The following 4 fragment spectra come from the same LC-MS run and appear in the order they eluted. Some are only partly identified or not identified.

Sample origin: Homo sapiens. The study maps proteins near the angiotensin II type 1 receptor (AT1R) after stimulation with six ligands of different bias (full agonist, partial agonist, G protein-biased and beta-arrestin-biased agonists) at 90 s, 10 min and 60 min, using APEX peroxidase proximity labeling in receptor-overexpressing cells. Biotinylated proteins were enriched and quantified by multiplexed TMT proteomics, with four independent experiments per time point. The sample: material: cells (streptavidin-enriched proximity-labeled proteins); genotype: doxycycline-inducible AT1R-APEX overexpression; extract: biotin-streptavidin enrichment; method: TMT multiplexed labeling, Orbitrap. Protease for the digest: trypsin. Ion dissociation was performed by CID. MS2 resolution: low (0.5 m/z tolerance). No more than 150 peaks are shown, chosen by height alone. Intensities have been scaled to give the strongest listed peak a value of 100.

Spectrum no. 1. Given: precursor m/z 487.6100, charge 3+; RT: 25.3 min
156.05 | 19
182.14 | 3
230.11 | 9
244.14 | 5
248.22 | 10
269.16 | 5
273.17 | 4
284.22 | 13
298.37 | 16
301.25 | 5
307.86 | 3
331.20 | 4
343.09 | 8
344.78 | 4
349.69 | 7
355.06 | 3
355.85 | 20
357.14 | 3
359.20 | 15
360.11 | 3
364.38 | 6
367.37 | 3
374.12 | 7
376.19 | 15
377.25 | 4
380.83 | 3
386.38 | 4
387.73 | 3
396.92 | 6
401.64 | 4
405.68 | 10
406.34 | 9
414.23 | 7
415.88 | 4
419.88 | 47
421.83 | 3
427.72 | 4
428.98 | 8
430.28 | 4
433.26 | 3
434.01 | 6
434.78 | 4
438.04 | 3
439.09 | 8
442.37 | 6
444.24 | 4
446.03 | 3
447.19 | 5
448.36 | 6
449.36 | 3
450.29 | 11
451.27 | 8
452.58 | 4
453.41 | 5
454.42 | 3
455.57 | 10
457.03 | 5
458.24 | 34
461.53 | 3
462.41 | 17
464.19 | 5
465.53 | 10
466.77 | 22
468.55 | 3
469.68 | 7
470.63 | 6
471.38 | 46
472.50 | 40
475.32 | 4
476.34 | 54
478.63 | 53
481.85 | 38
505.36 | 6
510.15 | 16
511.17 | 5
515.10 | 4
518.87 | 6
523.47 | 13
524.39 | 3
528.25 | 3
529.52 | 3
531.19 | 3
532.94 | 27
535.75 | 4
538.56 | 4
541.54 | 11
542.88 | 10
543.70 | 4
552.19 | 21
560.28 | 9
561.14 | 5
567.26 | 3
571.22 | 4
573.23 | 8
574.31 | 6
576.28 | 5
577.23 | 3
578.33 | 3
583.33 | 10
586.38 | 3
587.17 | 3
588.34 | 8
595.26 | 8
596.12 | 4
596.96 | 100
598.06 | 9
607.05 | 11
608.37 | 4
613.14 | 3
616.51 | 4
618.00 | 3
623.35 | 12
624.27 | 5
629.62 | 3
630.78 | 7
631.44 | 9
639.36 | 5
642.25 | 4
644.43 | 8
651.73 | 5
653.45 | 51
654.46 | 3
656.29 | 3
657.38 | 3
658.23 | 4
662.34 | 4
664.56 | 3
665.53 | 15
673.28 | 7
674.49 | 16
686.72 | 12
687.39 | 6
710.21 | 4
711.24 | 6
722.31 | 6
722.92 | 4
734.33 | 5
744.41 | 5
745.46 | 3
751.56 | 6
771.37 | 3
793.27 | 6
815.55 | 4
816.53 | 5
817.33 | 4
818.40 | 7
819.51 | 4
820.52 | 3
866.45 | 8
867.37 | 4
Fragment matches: 156.05 is y1 +H | 269.16 is y2 +L | 510.15 is y4 +LQ | 623.35 is y5 +L | 376.19 is y6 2+ +Q | 866.45 is y7 +D | 359.20 is b1 +[TMT6plex]-E | 458.24 is b2 +V | 595.26 is b3 +H | 298.37 is b3 2+ | 355.85 is b4 2+ +D | 419.88 is b5 2+ +Q | 476.34 is b6 2+ +L | 532.94 is b7 2+ +L | 596.96 is b8 2+ +Q | 653.45 is b9 2+ +L | 542.88 is y9-H2O 2+ | 481.85 is prec-H2O 3+ | 360.11 is b1 M+1 | 511.17 is y4 M+1 | 624.27 is y5 M+1 | 867.37 is y7 M+1
Shortlist:
1. [TMT6plex]-EVHDQLLQLH (prob. 0.90)

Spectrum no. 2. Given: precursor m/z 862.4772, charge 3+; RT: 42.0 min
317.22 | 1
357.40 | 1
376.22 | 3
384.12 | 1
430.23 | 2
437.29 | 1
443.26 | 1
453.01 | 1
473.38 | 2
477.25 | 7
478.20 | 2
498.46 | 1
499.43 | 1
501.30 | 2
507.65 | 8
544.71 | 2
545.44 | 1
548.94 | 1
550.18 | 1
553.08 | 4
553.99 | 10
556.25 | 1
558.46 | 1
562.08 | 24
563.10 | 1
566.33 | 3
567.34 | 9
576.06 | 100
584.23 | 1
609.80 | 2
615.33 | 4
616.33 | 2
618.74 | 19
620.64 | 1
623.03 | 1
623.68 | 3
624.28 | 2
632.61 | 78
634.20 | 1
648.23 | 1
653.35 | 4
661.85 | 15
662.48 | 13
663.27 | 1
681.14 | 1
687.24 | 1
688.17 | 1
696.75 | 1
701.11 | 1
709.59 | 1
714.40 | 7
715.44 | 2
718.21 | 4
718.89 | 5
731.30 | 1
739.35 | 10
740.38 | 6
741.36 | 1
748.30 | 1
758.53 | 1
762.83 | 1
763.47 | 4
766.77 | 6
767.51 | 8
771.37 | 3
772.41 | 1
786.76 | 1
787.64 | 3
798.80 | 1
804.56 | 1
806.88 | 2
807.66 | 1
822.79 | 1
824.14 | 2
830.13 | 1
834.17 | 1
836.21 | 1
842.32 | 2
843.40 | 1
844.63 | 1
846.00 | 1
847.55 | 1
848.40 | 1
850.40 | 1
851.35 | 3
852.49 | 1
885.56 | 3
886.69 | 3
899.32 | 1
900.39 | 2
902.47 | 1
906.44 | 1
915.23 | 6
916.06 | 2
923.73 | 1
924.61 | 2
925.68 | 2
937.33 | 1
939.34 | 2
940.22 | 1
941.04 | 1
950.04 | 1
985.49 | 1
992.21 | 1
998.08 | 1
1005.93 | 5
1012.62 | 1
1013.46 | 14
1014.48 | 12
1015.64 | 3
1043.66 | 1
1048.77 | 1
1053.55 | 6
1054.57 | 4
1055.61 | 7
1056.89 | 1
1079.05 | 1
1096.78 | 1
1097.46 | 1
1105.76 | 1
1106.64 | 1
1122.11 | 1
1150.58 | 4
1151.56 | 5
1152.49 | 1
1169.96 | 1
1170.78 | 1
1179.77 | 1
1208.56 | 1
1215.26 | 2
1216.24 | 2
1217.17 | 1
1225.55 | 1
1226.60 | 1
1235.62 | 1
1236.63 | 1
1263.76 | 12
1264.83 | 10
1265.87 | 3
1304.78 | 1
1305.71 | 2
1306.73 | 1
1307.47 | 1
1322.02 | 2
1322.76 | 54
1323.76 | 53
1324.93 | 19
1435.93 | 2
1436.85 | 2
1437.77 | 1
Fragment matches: 376.22 is y1 +K[TMT6plex] | 477.25 is y2 +T | 739.35 is y4 +YV | 1053.55 is y7 +NSI | 1322.76 is y10 +PGD | 661.85 is y10 2+ | 615.33 is b5 | 714.40 is b6 +V | 771.37 is b7 +G | 885.56 is b8 +N | 1013.46 is b9 +Q | 576.06 is b10 2+ +H | 1263.76 is b11 +I | 632.61 is b11 2+ | 766.77 is b14 2+ +PGD | 1151.56 is y8-NH3 | 618.74 is y15-H2O 3+ | 478.20 is y2 M+1 | 616.33 is b5 M+1 | 715.44 is b6 M+1 | 740.38 is y4 M+1 | 772.41 is b7 M+1 | 1054.57 is y7 M+1 | 1152.49 is y8-NH3 M+1 | 1264.83 is b11 M+1 | 1323.76 is y10 M+1
Shortlist:
1. [TMT6plex]-SIAGGVGNQHIPGDNSIYVTK[TMT6plex] (prob. 0.99)

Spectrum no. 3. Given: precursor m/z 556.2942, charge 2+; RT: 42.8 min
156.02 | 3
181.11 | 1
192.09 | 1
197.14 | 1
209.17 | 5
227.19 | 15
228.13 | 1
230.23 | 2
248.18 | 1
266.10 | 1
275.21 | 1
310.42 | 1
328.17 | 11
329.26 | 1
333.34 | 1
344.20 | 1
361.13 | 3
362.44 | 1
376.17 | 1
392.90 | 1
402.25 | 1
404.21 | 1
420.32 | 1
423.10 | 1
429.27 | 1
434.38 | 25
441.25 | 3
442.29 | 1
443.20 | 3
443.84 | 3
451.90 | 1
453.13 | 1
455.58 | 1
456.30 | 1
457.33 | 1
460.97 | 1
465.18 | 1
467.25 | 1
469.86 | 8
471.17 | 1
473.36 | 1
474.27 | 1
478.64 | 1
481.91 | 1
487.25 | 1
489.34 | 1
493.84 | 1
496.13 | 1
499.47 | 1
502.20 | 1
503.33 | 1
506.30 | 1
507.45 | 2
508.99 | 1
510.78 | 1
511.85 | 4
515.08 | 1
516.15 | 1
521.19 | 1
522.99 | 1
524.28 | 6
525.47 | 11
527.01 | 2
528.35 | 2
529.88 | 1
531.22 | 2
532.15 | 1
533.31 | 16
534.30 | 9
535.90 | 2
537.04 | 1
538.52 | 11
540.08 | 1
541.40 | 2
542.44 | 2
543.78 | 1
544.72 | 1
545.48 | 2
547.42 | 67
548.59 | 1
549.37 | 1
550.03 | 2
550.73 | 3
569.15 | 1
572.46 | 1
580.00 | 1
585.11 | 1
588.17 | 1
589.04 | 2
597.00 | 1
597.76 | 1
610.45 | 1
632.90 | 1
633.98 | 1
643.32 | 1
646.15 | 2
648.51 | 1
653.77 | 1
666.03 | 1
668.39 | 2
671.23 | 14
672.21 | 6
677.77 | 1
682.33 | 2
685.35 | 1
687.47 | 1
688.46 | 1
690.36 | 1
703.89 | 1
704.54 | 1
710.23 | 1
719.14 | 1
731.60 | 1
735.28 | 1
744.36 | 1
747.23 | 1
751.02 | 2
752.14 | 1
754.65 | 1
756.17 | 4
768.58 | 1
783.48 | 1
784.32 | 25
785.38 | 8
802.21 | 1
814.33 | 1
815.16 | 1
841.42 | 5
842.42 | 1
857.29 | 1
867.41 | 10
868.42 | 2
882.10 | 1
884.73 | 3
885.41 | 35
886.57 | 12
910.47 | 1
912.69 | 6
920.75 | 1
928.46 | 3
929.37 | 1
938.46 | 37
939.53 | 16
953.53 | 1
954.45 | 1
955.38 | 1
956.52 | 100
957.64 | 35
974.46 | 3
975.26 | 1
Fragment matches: 156.02 is y1 +H | 227.19 is y2 +A | 328.17 is y3 +T | 441.25 is y4 +L | 361.13 is b1 +[TMT6plex]-M | 524.28 is b2 +Y | 671.23 is b3 +F | 784.32 is b4 +L | 885.41 is b5 +T | 956.52 is b6 +A | 209.17 is y2-H2O | 867.41 is b5-H2O | 938.46 is b6-H2O | 928.46 is a6 | 547.42 is prec-H2O 2+ | 442.29 is y4 M+1 | 672.21 is b3 M+1 | 785.38 is b4 M+1 | 868.42 is b5-H2O M+1 | 886.57 is b5 M+1 | 939.53 is b6-H2O M+1 | 957.64 is b6 M+1
Shortlist:
1. [TMT6plex]-MYFLTAH (prob. 0.99)

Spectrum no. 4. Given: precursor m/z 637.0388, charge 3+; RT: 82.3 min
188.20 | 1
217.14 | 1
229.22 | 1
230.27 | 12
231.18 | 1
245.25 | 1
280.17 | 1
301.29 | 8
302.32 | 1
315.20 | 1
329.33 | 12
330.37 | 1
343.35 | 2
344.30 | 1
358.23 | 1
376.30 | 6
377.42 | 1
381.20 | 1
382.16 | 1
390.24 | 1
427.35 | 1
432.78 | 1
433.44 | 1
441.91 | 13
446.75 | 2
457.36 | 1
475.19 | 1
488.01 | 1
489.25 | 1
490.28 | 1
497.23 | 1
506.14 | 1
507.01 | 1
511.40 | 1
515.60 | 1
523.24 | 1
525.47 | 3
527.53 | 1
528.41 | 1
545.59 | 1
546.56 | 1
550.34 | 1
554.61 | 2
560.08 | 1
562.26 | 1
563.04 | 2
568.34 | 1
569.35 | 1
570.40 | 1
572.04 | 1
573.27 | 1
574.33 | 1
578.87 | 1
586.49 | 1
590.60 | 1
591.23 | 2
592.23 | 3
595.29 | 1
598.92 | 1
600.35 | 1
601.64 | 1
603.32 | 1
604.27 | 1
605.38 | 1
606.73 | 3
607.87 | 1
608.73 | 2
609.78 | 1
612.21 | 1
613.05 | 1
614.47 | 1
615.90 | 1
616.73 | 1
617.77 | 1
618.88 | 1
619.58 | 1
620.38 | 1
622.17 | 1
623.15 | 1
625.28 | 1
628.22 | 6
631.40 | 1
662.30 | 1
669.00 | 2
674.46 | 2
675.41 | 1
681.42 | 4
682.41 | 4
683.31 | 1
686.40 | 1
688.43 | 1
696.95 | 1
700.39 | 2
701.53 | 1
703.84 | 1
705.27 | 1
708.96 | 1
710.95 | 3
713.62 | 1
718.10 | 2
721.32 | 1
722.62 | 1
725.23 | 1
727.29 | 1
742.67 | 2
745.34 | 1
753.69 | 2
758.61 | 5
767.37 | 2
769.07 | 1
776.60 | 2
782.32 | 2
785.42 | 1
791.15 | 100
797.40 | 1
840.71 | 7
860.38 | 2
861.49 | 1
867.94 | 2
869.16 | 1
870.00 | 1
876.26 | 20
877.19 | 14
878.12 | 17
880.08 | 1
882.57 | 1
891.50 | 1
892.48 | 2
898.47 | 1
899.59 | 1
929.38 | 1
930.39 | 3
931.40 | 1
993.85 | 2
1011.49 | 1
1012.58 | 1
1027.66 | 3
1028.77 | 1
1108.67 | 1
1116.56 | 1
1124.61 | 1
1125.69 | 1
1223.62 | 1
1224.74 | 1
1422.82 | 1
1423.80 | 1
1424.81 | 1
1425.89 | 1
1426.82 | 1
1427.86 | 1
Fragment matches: nothing assigned
Shortlist: no peptide assigned